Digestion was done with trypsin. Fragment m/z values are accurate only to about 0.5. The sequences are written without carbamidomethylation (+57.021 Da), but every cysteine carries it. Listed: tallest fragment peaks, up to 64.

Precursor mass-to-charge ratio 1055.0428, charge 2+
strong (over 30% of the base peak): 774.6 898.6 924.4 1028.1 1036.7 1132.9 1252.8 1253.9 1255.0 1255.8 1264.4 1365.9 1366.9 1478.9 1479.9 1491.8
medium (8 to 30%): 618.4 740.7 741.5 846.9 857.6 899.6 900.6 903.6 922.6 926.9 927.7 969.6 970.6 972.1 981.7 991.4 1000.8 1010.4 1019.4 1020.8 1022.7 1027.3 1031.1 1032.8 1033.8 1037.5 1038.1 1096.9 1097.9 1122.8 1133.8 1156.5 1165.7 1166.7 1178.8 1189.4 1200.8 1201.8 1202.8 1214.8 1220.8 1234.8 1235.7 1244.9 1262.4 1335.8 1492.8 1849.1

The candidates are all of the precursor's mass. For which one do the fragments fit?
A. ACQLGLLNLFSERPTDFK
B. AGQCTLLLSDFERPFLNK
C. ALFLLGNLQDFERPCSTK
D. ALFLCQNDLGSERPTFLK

B fits best. Tally of matched b and y ions: 2 for A, 16 for B, 3 for C and 5 for D.

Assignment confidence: near certain
Peak assignments: 1252.8 y(10), 1365.9 y(11), 1491.8 b(13), 1478.9 y(12), 1253.9 y(10) 13C, 774.6 y(6), 1366.9 y(11) 13C, 1479.9 y(12) 13C, 1165.7 y(9), 1492.8 b(13) 13C, 618.4 y(5), 1166.7 y(9) 13C, 991.4 y(16)^2, 1335.8 b(12), 1234.8 y(10)-H2O, 1849.1 b(16), 857.6 b(8), 903.6 y(7)